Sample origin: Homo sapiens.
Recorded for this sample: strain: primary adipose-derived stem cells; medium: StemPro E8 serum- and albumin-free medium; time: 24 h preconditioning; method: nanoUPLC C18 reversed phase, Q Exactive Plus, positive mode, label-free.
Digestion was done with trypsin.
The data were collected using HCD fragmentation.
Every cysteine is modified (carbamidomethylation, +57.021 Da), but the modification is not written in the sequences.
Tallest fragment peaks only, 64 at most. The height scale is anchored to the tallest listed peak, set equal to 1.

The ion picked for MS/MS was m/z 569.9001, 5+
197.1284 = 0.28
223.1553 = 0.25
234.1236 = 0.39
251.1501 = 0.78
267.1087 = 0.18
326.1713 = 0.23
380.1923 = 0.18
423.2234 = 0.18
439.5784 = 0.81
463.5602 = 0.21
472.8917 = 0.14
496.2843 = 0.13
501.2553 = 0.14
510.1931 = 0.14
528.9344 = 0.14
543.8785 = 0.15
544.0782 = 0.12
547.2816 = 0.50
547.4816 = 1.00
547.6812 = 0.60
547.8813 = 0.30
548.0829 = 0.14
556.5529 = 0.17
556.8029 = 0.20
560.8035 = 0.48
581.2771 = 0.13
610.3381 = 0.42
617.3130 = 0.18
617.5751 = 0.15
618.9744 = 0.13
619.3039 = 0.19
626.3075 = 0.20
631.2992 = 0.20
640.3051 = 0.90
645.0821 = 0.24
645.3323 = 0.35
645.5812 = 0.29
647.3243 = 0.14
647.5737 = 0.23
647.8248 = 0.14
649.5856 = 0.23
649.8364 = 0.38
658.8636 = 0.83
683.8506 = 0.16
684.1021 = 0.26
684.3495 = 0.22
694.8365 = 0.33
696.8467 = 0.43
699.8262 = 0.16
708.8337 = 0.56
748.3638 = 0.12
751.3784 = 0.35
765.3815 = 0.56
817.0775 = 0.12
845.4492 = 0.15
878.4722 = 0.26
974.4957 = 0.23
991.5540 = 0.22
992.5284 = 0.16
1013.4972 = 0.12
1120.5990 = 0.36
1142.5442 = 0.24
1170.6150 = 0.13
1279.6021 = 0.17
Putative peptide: IHENEKRLEAGDHPVELLARDFEK 0.90
Mods: none | Elemental formula: C124H197N37O40 | Monoisotopic mass: 2844.4519 Da | Mass error: +4.3 ppm | Bonds covered: 12 of 23 | Source protein: SPARC (SPARC, P09486) | Position in protein: 199-222 | Order not fixed by the main ion series: N4-K6, R7-D12, A19-D21, F22-K24
Interpreted peaks: y3 423.2234, y6 765.3815, y7 878.4722, y8 991.5540, y8²⁺ 496.2843, y9 1120.5990, y9²⁺ 560.8035, y10²⁺ 610.3381, y11²⁺ 658.8636, y11³⁺ 439.5784, y23⁵⁺ 547.2816, b2 251.1501, b3 380.1923, b6 751.3784, b12²⁺ 696.8467, b16³⁺ 618.9744, y6-NH3 748.3638, a2 223.1553, internal PVE 326.1713, internal HENE 510.1931, y23⁵⁺ isotope 547.4816, y23⁵⁺ 2nd isotope 547.6812, y23⁵⁺ 3rd isotope 547.8813, b16³⁺ isotope 619.3039